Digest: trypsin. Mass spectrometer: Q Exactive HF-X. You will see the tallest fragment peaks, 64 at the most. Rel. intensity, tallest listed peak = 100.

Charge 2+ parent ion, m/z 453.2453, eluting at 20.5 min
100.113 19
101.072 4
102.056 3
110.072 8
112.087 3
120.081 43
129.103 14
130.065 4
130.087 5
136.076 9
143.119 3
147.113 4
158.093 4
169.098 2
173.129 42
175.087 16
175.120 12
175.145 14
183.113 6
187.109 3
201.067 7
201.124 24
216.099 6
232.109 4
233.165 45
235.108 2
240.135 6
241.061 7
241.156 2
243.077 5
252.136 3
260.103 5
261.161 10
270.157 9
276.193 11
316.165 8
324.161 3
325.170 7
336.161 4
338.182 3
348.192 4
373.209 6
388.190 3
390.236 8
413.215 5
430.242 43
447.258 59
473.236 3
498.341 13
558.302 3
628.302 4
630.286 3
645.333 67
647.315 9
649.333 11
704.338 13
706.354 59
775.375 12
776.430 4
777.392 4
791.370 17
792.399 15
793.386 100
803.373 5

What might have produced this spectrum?
1. LFSQPTGR: 0.99

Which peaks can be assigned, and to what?
Imm-Q: 101.072
Imm-R-NH3: 112.087
Imm-F: 120.081
y1-NH3: 158.093
y1: 175.120
a2: 233.165
b2: 261.161
y3-NH3: 316.165
b3: 348.192
y7-NH3 2+: 388.190
y4-NH3: 413.215
y4: 430.242
y5: 558.302
y6-NH3: 628.302
y6: 645.333
y7-NH3: 775.375
y7: 792.399

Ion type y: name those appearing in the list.
y1, y4, y5, y6 and y7.

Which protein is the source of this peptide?
Mce-family protein Mce1B (mce1B, O07414, Mycobacterium tuberculosis), residues 335 to 342.

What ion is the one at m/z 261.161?
m/z 261.161 is identified as b2, representing the first 2 residues (LF), charge 1+.

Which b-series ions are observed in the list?
b2 and b3.